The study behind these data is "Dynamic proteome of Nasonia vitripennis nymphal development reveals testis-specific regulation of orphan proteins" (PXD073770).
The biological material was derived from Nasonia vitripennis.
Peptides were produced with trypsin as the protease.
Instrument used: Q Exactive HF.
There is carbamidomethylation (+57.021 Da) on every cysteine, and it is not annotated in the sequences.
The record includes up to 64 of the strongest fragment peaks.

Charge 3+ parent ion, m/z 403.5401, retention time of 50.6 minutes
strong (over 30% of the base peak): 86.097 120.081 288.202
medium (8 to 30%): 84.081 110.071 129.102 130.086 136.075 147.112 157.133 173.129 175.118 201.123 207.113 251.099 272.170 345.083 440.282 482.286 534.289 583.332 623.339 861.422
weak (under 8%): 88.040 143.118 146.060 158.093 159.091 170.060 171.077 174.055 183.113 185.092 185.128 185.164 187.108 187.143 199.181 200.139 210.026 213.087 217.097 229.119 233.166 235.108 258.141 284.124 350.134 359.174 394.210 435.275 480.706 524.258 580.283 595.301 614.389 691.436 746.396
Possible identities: {"LSFDYTGHLR": "99%"}
Mass error: -0.1 ppm
Backbone bonds with an ion: 7 of 9
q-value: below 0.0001
Neutral mass: 1207.598 Da
Peak assignments:
m/z 86.097: Imm-L/I
m/z 88.040: Imm-D
m/z 110.071: Imm-H
m/z 120.081: Imm-F
m/z 136.075: Imm-Y
m/z 158.093: y1-NH3
m/z 173.129: a2
m/z 175.118: y1
m/z 183.113: b2-H2O
m/z 201.123: b2
m/z 207.113: int(SF-CO)
m/z 217.097: int(SF-H2O)
m/z 235.108: int(SF)
m/z 288.202: y2
m/z 350.134: int(SFD)
m/z 482.286: y4
m/z 583.332: y5
m/z 746.396: y6
m/z 861.422: y7